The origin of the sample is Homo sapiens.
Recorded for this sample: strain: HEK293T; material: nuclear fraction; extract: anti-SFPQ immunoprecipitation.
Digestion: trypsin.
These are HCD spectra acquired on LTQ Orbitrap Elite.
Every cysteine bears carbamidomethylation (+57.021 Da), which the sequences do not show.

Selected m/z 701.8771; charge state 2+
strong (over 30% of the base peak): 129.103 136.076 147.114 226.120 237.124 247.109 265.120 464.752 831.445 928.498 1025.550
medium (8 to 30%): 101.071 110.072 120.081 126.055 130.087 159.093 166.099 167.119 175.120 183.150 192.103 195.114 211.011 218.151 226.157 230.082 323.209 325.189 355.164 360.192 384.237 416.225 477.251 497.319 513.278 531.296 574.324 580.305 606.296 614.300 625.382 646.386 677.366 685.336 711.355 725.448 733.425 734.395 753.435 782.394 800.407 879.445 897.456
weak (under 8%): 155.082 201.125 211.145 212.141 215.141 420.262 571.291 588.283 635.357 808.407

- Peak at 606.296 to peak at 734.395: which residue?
  Between the peaks lies a gap of 128.099, matching lysine (K), for which the residue mass is 128.095.

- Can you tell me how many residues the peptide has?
  It has 12 residues.

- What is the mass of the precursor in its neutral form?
  1401.740 Da, which is the difference m/z − 1.00728 multiplied by 2.

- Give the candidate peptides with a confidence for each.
  YTIPPPKEQMAK (secure, 99%)

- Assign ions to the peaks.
  147.11 = y1 | 218.15 = y2 | 477.25 = y4 | 606.30 = y5 | 734.40 = y6 | 831.45 = y7 | 416.23 = y7^2 | 928.50 = y8 | 464.75 = y8^2 | 1025.55 = y9 | 513.28 = y9^2 | 265.12 = b2 | 129.10 = y1-H2O | 130.09 = y1-NH3 | 201.13 = y2-NH3 | 588.28 = y5-H2O | 247.11 = b2-H2O | 360.19 = b3-H2O | 237.12 = a2 | 167.12 = int. PP-CO | 183.15 = int. IP-CO | 195.11 = int. PP | 211.15 = int. IP | 215.14 = int. TI | 226.16 = int. PK | 323.21 = int. PPK | 420.26 = int. PPPK | 614.30 = int. PKEQM | 677.37 = int. PPPKEQ | 685.34 = int. PKEQMA | 711.36 = int. PPKEQM | 101.07 = immonium Q | 136.08 = immonium Y

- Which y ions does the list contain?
  y1, y2, y4, y5, y6, y7, y8 and y9.